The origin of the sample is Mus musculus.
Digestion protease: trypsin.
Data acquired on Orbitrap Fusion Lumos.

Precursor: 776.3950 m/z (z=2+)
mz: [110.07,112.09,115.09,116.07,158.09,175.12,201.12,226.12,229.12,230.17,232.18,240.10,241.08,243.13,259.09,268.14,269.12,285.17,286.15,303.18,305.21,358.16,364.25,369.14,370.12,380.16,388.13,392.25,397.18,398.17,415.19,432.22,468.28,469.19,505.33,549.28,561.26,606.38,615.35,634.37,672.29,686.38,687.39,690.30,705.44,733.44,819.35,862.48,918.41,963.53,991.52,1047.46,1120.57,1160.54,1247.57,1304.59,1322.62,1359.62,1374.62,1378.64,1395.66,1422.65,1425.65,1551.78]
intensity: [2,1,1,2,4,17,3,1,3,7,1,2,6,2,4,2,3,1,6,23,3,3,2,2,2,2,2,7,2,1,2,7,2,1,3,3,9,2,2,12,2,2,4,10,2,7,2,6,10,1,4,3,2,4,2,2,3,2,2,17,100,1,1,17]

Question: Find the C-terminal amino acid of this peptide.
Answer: It is arginine (R).

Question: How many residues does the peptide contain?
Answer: 10 amino acid residues.

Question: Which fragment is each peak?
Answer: {"112.09": "imm R-NH3", "158.09": "y1-NH3", "175.12": "y1", "285.17": "y2-H2O", "286.15": "y2-NH3", "303.18": "y2", "305.21": "cleaved tag", "358.16": "internal EVE", "364.25": "a1", "370.12": "internal EEE-H2O", "388.13": "internal EEE", "392.25": "b1", "415.19": "y3-NH3", "432.22": "y3", "505.33": "b2", "561.26": "y4", "606.38": "a3", "634.37": "b3", "672.29": "y5-H2O", "690.30": "y5", "705.44": "a4", "733.44": "b4", "819.35": "y6", "862.48": "b5", "918.41": "y7", "963.53": "a6", "991.52": "b6", "1047.46": "y8", "1120.57": "b7", "1160.54": "y9", "1551.78": "prec"}

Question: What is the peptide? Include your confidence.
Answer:
- (tmtpro)-SLEVEEEEQR	99%

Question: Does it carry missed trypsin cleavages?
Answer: No missed cleavages.

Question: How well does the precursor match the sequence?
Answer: That is an error of +0.4 ppm, since the calculated m/z is 776.3947.

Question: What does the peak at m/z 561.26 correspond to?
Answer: That peak, m/z 561.26, is y4: the last 4 residues (EEQR), charge 1+.

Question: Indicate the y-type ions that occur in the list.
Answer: y1, y2, y3, y4, y5, y6, y7, y8 and y9.